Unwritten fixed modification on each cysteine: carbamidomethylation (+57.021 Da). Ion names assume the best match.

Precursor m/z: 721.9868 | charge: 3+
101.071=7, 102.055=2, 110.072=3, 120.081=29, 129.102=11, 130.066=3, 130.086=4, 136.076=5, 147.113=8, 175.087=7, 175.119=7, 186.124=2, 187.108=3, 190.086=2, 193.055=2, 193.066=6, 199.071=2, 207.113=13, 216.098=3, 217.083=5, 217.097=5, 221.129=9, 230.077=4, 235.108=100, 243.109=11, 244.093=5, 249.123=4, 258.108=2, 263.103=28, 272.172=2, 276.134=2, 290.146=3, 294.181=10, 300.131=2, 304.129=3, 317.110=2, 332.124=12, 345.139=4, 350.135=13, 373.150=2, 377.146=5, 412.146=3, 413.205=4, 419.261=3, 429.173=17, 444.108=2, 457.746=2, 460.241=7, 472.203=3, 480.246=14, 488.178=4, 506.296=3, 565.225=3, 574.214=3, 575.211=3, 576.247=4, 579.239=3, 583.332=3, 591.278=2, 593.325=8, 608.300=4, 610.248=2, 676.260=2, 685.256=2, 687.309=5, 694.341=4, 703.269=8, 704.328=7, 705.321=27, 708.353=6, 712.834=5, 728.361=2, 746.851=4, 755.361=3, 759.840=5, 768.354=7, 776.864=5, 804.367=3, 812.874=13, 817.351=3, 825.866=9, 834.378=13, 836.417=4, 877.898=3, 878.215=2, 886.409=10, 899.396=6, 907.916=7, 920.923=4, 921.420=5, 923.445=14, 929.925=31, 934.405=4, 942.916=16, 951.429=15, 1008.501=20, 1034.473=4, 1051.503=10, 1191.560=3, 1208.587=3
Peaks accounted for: {"147.11": "y1", "419.26": "y4", "506.30": "y5", "593.33": "y6", "708.35": "y7", "836.42": "y8", "923.45": "y9", "1208.59": "y11", "712.83": "y13++", "776.86": "y14++", "834.38": "y15++", "907.92": "y16++", "951.43": "y17++", "263.10": "b2", "350.14": "b3", "129.10": "y1-H2O", "130.09": "y1-NH3", "1034.47": "y10-H2O", "1191.56": "y11-NH3", "704.33": "y13-NH3++", "768.35": "y14-NH3++", "825.87": "y15-NH3++", "899.40": "y16-NH3++", "942.92": "y17-NH3++", "332.12": "b3-H2O", "235.11": "a2", "186.12": "internal-GK", "199.07": "internal-SE-H2O", "216.10": "internal-QS", "217.08": "internal-SE", "244.09": "internal-DQ", "345.14": "internal-QSE", "101.07": "immonium Q", "102.06": "immonium E", "120.08": "immonium F"}
Rank 1: DFSFDQSERQ(+0.98)SQDSSSGKK (75%); DFSFDQSER(+0.98)QSQDSSSGKK (15%)
Positional isomers that this scan does not fully resolve.
From protein: Repetin (RPTN, Q6XPR3)
Neutral mass: 2162.939 Da

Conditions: Sample source (organism): Homo sapiens. Digestion was done with trypsin. Precursors were fragmented using HCD.